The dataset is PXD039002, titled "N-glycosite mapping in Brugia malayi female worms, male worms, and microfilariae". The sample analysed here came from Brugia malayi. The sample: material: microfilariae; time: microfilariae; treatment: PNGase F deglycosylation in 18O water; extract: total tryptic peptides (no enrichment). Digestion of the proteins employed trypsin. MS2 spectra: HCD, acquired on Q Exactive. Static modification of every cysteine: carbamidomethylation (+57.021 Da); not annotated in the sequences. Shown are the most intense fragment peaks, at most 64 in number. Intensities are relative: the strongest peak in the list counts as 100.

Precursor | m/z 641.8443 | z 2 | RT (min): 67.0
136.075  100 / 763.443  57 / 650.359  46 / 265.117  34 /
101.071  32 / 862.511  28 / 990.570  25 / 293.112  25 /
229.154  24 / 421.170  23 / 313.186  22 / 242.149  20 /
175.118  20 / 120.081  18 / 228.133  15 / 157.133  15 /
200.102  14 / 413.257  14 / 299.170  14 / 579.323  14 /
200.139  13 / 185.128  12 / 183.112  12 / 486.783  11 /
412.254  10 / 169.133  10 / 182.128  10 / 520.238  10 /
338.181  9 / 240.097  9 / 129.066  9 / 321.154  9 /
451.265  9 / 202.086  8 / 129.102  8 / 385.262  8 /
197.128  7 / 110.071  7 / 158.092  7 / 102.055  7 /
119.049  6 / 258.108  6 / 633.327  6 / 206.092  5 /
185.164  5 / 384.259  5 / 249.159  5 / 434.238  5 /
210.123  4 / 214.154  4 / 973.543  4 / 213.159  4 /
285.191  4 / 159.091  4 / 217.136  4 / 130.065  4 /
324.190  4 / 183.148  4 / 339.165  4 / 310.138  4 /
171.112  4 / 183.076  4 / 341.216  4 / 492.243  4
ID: YEQVIAQLYR (0.99)
Theoretical neutral mass: 1281.6717 Da
Matched intensity: 73%
Bond coverage: 8 of 9
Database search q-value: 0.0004
Annotation:
y1 175.118
y2 338.181
y3 451.265
y4 579.323
y5 650.359
y6 763.443
y7 862.511
y8 990.570
b2 293.112
b3 421.170
b4 520.238
b5 633.327
y1-NH3 158.092
y2-NH3 321.154
y3-NH3 434.238
y8-NH3 973.543
a2 265.117
a4 492.243
IA-CO internal 157.133
IA internal 185.128
VI-CO internal 185.164
AQ internal 200.102
QV-CO internal 200.139
VI internal 213.159
QL-CO internal 214.154
QV internal 228.133
EQ-H2O internal 240.097
QL internal 242.149
EQ internal 258.108
IAQ internal 313.186
QVI internal 341.216
QVIA internal 412.254
immonium Q 101.071
immonium E 102.055
immonium Y 136.075